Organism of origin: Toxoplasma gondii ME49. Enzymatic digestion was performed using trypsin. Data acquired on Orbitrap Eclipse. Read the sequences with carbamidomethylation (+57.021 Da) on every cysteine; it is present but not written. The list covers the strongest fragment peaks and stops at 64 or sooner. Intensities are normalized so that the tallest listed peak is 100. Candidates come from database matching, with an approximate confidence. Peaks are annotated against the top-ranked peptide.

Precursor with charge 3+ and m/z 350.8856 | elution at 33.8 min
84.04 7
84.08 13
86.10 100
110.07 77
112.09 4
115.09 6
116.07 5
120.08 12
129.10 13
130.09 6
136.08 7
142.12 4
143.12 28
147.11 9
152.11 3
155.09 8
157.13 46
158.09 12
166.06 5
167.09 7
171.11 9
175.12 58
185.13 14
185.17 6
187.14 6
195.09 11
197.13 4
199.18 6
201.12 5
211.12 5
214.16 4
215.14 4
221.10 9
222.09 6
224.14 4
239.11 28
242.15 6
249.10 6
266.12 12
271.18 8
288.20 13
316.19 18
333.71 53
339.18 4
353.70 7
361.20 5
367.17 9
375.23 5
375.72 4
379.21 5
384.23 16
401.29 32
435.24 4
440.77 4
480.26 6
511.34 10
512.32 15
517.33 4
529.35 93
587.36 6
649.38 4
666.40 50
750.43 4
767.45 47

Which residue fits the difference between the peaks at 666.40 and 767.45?
Difference 101.05, in line with threonine (T) (residue mass 101.05).

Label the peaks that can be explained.
84.04 [immonium Q-NH3], 86.10 [immonium L/I], 110.07 [immonium H], 112.09 [immonium R-NH3], 143.12 [a2], 157.13 [int(AL-CO)], 158.09 [y1-NH3], 171.11 [b2], 175.12 [y1], 185.13 [int(AL)], 187.14 [int(LT-CO)], 197.13 [int(LT-H2O)], 211.12 [int(TH-CO)], 214.16 [int(QL-CO)], 215.14 [int(LT)], 221.10 [int(TH-H2O)], 239.11 [int(TH)], 242.15 [int(QL)], 266.12 [int(HQ)], 271.18 [y2-NH3], 288.20 [y2], 333.71 [y5 2+], 367.17 [int(THQ)], 375.23 [y6-H2O 2+], 375.72 [y6-NH3 2+], 379.21 [int(HQL)], 384.23 [y6 2+], 401.29 [y3], 440.77 [y7 2+], 480.26 [int(LTHQ)], 511.34 [y4-H2O], 512.32 [y4-NH3], 529.35 [y4], 649.38 [y5-NH3], 666.40 [y5], 750.43 [y6-NH3], 767.45 [y6]

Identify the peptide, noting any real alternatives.
1. VALTHQLLR	0.99

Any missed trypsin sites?
None were missed.

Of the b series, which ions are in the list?
b2.

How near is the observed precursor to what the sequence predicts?
Referenced to the computed m/z of 350.8855, the error is +0.4 ppm.